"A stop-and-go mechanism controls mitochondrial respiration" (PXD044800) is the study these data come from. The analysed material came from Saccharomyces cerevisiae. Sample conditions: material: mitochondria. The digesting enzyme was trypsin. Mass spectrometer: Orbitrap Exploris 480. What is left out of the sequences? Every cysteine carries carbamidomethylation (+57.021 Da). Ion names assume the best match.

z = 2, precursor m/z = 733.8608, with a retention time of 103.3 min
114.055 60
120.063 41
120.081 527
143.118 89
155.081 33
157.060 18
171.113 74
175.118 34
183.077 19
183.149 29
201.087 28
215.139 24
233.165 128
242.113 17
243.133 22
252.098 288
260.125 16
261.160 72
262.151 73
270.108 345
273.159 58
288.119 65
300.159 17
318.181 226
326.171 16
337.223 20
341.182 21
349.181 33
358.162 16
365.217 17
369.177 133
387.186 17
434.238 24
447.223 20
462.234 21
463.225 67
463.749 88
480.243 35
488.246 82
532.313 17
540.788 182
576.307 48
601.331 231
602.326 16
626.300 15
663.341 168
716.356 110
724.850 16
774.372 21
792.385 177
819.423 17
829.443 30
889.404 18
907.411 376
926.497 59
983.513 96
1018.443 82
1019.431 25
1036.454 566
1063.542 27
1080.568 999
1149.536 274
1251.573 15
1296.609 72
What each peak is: 175.12 y1, 262.15 y2, 349.18 y3, 463.23 y4, 576.31 y5, 663.34 y6, 792.39 y7, 907.41 y8, 1036.45 y9, 1149.54 y10, 1296.61 y11, 171.11 b2, 318.18 b3, 774.37 y7-H2O, 889.40 y8-H2O, 1018.44 y9-H2O, 1019.43 y9-NH3, 143.12 a2, 724.85 precursor-H2O++, 215.14 int. LE-CO, 233.17 int. LF-CO, 243.13 int. LE, 261.16 int. LF, 358.16 int. LED, 120.08 immonium F
Match: GLFLEDESLNSSR - 0.99
Formula: C62H99N17O24; Calculated mass: 1465.7049 Da; Explained intensity: 49%; Cleavages seen: 11 of 12; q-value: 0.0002; Organism: Saccharomyces cerevisiae; Residues whose order the peaks leave open: G1-L2